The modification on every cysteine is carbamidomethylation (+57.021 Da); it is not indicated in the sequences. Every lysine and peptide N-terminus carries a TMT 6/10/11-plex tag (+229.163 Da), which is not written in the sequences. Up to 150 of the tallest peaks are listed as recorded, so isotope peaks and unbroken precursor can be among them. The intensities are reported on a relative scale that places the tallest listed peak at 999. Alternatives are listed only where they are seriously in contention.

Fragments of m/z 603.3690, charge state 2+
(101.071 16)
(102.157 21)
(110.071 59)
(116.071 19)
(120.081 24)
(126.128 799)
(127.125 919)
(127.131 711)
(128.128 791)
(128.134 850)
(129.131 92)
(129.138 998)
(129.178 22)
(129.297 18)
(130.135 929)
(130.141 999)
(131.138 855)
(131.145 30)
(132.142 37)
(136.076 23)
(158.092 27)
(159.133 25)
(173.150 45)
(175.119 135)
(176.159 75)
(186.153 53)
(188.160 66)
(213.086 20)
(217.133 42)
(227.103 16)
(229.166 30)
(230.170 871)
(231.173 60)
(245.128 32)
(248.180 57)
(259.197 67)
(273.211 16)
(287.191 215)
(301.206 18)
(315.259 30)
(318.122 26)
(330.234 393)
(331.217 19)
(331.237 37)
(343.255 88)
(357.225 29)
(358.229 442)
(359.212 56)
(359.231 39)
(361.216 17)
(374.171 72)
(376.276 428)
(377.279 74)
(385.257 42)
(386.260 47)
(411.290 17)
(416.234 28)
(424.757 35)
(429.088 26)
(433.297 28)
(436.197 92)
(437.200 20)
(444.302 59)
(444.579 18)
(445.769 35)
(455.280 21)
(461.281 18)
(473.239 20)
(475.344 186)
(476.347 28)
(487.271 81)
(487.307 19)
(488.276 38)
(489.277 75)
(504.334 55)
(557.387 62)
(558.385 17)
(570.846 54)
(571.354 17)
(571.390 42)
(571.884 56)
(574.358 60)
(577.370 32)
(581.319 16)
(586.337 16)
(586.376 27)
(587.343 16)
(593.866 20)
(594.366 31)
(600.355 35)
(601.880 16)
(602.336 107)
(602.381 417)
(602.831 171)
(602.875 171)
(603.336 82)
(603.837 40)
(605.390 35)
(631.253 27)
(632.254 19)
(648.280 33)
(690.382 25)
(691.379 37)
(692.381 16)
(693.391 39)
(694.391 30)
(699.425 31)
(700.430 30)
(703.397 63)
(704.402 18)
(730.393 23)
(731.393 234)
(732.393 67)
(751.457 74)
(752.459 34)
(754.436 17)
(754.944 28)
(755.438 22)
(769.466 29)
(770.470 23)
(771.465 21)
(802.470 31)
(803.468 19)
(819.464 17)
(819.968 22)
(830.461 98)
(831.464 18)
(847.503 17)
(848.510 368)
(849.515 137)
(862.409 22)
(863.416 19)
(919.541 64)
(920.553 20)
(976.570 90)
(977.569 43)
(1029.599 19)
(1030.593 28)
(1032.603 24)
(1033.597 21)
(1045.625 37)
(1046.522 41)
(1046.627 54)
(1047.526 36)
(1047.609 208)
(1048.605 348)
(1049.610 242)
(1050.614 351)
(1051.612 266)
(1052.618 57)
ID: GAPFEVK
Certainty: probable
Molecular formula: C51[13C]8H94N10[15N]2O14; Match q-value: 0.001
Marked peaks:
- 120.081: F immonium
- 126.128: reporter
- 127.125: reporter
- 127.131: reporter
- 128.128: reporter
- 128.134: reporter
- 129.131: reporter
- 129.138: reporter
- 130.135: reporter
- 130.141: reporter
- 131.138: reporter
- 131.145: reporter
- 132.142: reporter isotope
- 230.170: tag ion
- 231.173: tag ion isotope
- 259.197: a1
- 287.191: b1
- 330.234: a2
- 331.237: a2 isotope
- 358.229: b2
- 359.231: b2 isotope
- 374.171: int PFE
- 376.276: y1
- 377.279: y1 isotope
- 424.757: y5 2+
- 455.280: b3
- 473.239: int PFEV
- 475.344: y2
- 476.347: y2 isotope
- 586.376: y3-H2O
- 594.366: precursor-H2O 2+
- 703.397: a5
- 704.402: a5 isotope
- 731.393: b5
- 732.393: b5 isotope
- 751.457: y4
- 752.459: y4 isotope
- 802.470: a6
- 803.468: a6 isotope
- 830.461: b6
- 831.464: b6 isotope
- 848.510: y5
- 849.515: y5 isotope
- 919.541: y6

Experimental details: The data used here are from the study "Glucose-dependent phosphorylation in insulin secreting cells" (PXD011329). Sample: Rattus norvegicus. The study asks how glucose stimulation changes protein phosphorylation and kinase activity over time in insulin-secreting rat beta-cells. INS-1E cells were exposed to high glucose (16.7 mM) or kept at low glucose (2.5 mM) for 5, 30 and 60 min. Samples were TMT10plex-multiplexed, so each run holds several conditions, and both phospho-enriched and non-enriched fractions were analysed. Digestion protease: trypsin. The mass spectrometer was LTQ Orbitrap Elite.